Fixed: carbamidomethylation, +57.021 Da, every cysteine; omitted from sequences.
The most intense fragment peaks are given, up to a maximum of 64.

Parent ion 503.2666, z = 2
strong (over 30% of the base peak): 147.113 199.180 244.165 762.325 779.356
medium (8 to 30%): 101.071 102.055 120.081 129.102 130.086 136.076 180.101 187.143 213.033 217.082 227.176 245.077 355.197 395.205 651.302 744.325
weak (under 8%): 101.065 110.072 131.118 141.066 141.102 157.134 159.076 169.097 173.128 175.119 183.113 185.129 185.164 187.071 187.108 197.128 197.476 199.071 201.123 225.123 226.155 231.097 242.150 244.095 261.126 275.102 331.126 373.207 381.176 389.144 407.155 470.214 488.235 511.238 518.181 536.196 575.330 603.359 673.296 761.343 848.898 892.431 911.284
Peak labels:
m/z 101.071: imm Q
m/z 102.055: imm E
m/z 129.102: y1-H2O
m/z 130.086: y1-NH3
m/z 136.076: imm Y
m/z 147.113: y1
m/z 199.180: a2
m/z 217.082: internal DE-CO
m/z 226.155: y2-H2O
m/z 227.176: b2
m/z 242.150: internal IQ
m/z 244.165: y2
m/z 245.077: internal DE
m/z 355.197: y3-H2O
m/z 373.207: y3
m/z 381.176: y6-H2O++
m/z 407.155: internal QYD
m/z 488.235: y4
m/z 536.196: internal QYDE
m/z 651.302: y5
m/z 761.343: y6-H2O
m/z 762.325: y6-NH3
m/z 779.356: y6
m/z 892.431: y7
Match: LIQYDEPK
How sure: 99%
Calculated monoisotopic mass: 1004.5179 Da
Error: +0.8 ppm
Matched intensity: 67%
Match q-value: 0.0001
Residues the ladder does not order: none

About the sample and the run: The origin of the sample is Danio rerio. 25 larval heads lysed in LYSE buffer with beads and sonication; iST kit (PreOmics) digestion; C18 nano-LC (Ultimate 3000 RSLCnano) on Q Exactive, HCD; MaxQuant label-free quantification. Protease: trypsin. What were the spectra measured on? Q Exactive. Peaks come from MaxQuant's processed lists, in which most multiply charged fragments are given as 1+.